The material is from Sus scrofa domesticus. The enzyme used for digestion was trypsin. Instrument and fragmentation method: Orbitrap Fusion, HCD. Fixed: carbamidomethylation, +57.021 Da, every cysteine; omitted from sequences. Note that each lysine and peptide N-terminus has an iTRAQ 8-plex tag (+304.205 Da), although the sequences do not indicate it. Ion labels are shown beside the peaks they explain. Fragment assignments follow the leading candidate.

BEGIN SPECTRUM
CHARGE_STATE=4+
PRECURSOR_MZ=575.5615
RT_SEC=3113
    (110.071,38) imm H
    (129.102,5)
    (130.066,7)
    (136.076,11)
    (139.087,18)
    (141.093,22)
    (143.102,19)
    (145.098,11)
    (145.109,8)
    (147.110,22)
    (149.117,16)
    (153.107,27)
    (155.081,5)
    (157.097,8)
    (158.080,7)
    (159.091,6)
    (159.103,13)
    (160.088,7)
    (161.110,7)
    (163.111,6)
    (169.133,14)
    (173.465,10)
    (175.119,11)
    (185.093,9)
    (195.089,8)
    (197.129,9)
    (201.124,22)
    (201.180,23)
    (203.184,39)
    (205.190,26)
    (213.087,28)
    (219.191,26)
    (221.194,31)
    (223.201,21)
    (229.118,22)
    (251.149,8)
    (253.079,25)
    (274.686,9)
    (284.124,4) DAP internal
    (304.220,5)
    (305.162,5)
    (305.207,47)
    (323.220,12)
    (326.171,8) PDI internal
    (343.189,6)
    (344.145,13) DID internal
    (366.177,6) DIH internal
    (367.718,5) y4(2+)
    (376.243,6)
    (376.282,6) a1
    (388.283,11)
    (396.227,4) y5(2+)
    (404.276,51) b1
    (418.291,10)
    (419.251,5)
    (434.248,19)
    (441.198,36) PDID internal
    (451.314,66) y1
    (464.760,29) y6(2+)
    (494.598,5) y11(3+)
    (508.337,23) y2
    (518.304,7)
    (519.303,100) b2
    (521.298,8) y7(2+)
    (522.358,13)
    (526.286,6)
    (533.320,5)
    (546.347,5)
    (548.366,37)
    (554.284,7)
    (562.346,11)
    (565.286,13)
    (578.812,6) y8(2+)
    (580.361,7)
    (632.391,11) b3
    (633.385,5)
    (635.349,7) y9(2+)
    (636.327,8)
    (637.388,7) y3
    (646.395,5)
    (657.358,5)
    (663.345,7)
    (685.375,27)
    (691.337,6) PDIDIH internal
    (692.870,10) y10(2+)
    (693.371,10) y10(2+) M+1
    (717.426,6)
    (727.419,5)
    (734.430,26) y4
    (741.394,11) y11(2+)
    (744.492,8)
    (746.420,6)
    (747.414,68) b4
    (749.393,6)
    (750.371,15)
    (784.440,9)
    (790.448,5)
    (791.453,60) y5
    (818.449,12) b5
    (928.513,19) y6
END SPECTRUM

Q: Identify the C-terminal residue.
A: K = lysine.

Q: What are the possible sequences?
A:
- VDIDAPDIDIHGPEGK | 99%

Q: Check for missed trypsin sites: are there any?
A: Zero missed sites.

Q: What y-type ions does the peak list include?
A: y1, y2, y3, y4, y5, y6, y7, y8, y9, y10 and y11.

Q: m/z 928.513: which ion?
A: The ion y6 gives the peak at m/z 928.513; it corresponds to the last 6 residues (HGPEGK), charge 1+.

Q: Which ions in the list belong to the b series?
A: b1, b2, b3, b4 and b5.